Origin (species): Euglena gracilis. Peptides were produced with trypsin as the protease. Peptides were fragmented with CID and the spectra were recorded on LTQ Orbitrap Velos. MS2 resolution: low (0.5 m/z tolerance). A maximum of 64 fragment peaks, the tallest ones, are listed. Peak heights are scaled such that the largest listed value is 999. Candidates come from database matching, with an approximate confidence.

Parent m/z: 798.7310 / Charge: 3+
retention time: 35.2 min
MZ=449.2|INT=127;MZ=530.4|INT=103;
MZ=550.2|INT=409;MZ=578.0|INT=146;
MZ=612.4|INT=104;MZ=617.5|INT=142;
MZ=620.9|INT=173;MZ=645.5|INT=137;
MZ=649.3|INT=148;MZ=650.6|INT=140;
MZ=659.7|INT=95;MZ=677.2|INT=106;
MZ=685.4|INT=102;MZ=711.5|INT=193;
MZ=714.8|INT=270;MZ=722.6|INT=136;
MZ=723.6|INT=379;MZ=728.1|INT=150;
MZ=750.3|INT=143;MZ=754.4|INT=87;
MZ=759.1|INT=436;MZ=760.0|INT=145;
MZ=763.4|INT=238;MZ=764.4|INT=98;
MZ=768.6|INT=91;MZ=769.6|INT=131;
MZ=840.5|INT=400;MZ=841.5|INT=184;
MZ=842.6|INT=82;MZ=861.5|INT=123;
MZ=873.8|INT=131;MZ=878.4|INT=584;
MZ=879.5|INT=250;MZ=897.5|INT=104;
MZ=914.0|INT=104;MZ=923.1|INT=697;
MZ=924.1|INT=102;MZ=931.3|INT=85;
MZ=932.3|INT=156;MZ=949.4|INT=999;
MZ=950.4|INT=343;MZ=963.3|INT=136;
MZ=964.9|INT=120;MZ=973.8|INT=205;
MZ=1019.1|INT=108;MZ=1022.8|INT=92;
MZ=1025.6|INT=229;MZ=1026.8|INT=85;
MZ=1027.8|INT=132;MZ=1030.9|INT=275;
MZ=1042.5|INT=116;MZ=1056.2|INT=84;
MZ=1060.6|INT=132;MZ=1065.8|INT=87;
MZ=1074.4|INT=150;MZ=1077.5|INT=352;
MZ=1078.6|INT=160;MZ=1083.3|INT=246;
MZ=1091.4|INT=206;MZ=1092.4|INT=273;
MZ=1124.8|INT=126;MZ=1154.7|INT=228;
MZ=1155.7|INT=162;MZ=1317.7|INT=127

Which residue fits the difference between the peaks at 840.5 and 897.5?
The interval measures 57.0 and matches glycine (G), residue mass 57.0.

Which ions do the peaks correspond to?
449.2 [y4] | 550.2 [y5 +T] | 649.3 [y6 +V] | 763.4 [y7 +N] | 878.4 [y8 +D] | 949.4 [y9 +A] | 1077.5 [y10 +Q] | 620.9 [y11++ +Y] | 963.3 [y17++] | 1027.8 [y18++ +E] | 1091.4 [y19++ +Q] | 711.5 [b6] | 840.5 [b7 +E] | 897.5 [b8 +G] | 1025.6 [b9 +Q] | 578.0 [b10++ +E] | 1317.7 [b11 +Y] | 723.6 [b12++ +Q] | 759.1 [b13++ +A] | 923.1 [b16++ +DNV] | 973.8 [b17++ +T] | 1124.8 [b20++ +NST] | 914.0 [b16-H2O++] | 685.4 [y12++ or y18+++] | 764.4 [y7 isotope] | 841.5 [b7 isotope] | 950.4 [y9 isotope] | 1026.8 [b9 isotope] | 1078.6 [y10 isotope]

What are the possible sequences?
1) VLQEKLEGQEYQADNVTNSTK (very strong)

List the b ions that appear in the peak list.
b6, b7, b8, b9, b10, b11, b12, b13, b16, b17 and b20.

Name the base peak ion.
m/z 949.4 is labelled y9, which refers to the last 9 residues (ADNVTNSTK), charge 1+.

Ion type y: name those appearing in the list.
y4, y5, y6, y7, y8, y9, y10, y11, y17, y18 and y19.